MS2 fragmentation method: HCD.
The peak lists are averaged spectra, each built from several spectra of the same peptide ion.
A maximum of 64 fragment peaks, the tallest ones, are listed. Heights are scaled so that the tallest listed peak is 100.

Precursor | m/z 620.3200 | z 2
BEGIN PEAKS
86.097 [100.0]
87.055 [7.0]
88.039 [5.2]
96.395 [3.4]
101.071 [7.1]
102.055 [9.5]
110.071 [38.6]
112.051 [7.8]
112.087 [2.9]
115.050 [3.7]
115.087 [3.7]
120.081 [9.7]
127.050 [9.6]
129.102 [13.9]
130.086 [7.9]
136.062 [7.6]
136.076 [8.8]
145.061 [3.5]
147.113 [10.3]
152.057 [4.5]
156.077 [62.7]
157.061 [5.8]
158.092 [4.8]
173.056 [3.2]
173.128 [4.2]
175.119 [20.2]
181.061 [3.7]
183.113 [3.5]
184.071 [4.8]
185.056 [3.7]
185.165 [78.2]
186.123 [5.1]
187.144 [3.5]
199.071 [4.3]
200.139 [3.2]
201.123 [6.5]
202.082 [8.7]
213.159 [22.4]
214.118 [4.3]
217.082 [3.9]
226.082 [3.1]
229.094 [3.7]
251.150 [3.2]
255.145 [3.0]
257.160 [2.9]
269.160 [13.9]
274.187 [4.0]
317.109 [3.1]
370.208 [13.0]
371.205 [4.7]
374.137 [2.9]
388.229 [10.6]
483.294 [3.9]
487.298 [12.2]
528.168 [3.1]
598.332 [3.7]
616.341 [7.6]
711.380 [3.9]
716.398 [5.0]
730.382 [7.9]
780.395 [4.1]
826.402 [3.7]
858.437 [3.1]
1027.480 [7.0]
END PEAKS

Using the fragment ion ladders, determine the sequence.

Precursor neutral mass is 1238.625 Da (m/z 620.3200, charge state 2+).

y ladder as read from the C-terminus, with water plus a proton (19.018) as the base:
y1 156.077: +137.059 = H
y2 269.160: +113.083 = L/I
y3 370.208: +101.048 = T
y4 483.294: +113.086 = L/I
y6 711.380: +228.086 = maybe M + P, or N + N; order not shown
y7 826.402: +115.022 = D
y9 1027.480: +201.078 = maybe N + S; order not shown
Remainder from the last y ion to MH+: 212.15 = maybe L/I + V; order not shown

That gives [212.15 Da][201.078 Da]D[228.086 Da]LTLH; these steps do not settle the rest. L = Leu or Ile.

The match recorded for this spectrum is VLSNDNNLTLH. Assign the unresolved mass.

Gap 212.15 -> VL (212.152)
Gap 201.078 -> SN (201.075)
Gap 228.086 -> NN (228.086)
Calculated mass 1238.626 Da; observed 1238.625 Da.

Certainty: confident
Annotation: [(156.077, "y1"), (269.160, "y2"), (370.208, "y3"), (483.294, "y4"), (711.380, "y6"), (826.402, "y7"), (1027.480, "y9"), (213.159, "b2"), (251.150, "y2-H2O"), (185.165, "a2"), (173.128, "int. LS-CO"), (183.113, "int. LS-H2O"), (184.071, "int. SN-H2O"), (201.123, "int. LS"), (202.082, "int. SN"), (229.094, "int. NN"), (317.109, "int. SND"), (86.097, "immonium L/I"), (87.055, "immonium N"), (88.039, "immonium D"), (110.071, "immonium H"), (371.205, "y3 iso1")]